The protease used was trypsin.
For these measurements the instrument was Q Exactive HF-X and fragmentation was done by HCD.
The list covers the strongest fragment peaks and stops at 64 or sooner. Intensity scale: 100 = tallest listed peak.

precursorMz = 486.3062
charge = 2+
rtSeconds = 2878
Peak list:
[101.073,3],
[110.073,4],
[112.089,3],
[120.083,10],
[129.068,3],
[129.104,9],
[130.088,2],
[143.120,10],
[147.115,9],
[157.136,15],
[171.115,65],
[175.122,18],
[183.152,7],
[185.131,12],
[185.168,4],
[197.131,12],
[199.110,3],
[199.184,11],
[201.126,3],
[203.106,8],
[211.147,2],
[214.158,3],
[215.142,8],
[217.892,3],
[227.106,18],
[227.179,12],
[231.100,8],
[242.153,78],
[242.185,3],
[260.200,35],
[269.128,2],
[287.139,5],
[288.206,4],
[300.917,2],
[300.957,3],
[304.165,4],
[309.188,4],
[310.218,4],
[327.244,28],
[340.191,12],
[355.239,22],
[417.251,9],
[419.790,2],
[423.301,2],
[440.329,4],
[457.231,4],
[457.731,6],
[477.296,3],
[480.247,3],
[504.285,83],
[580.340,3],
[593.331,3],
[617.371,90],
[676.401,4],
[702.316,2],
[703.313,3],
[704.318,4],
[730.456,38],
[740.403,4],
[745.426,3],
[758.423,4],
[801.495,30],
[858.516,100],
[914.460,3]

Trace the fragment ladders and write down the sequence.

Charge 2+ and m/z 486.3062 put the neutral mass of the precursor at 970.598 Da.

Reading from the C-terminal end, the y series starts at water plus a proton (19.018):
y1 175.122: +156.104 = R
y2 304.165: +129.043 = E
y3 417.251: +113.086 = L/I
y4 504.285: +87.034 = S
y5 617.371: +113.086 = L/I
y6 730.456: +113.085 = L/I
y7 801.495: +71.039 = A
y8 858.516: +57.021 = G
How far from the last y ion to MH+? 113.09 = L/I

b ladder from the N-terminus, baseline proton = 1.007:
b2 171.115: +170.108 = a gap, perhaps A + V, or G + L/I
b3 242.153: +71.038 = A
b4 355.239: +113.086 = L/I

The matching sequence is IGALISIER, which has a calculated mass of 970.581 Da. The mass differences alone cannot distinguish L from I.

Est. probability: 0.99
Assigned peaks:
internal GA-CO	101.073
immonium R-NH3	112.089
internal GA	129.068
a2	143.120
internal AL-CO	157.136
b2	171.115
y1	175.122
internal AL	185.131
internal LI-CO	199.184
internal IS	201.126
a3	214.158
internal LI	227.179
b3	242.153
y2-NH3	287.139
y2	304.165
y5++	309.188
a4	327.244
b4	355.239
y3	417.251
precursor-H2O++	477.296
y4	504.285
y5	617.371
y6	730.456
y7	801.495
y8	858.516